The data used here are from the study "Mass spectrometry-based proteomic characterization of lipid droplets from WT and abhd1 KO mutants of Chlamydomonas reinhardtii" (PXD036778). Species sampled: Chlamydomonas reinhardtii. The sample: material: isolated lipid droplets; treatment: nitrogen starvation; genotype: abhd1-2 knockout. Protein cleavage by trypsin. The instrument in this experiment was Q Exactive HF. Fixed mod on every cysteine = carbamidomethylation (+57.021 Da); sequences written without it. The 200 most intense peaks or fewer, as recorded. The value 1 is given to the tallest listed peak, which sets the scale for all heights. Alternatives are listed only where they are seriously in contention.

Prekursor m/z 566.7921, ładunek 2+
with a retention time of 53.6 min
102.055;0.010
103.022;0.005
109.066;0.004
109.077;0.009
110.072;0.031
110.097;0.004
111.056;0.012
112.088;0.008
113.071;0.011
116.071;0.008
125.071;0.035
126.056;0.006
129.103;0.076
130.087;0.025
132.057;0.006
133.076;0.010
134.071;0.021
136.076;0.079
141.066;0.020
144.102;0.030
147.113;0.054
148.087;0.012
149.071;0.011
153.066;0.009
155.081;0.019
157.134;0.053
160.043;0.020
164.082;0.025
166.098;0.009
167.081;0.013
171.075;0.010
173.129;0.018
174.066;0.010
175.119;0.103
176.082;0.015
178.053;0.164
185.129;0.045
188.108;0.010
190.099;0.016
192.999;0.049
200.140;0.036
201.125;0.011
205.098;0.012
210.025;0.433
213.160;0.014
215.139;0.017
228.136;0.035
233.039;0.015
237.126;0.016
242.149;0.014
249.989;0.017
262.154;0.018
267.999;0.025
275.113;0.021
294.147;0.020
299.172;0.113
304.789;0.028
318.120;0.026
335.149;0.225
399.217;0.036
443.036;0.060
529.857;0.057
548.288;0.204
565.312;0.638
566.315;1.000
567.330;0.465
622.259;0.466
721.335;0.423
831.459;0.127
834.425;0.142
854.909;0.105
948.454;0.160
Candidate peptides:
1. ALNLVTADCR, probability 99%
Calculated monoisotopic mass: 1131.5706 Da | Error: -0.9 ppm | Matched intensity: 31% | Cleavages seen: 6 of 9 | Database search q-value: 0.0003 | Neutral mass: 1131.570 Da | Residues whose order the peaks leave open: A1-L2, T6-D8
Ion assignments: 175.119 -> y1 | 335.149 -> y2 | 622.259 -> y5 | 721.335 -> y6 | 834.425 -> y7 | 948.454 -> y8 | 185.129 -> b2 | 299.172 -> b3 | 318.120 -> y2-NH3 | 157.134 -> a2 | 173.129 -> internal-VT-CO | 200.140 -> internal-LN-CO | 201.125 -> internal-VT | 213.160 -> internal-LV | 228.136 -> internal-LN | 112.088 -> imm R-NH3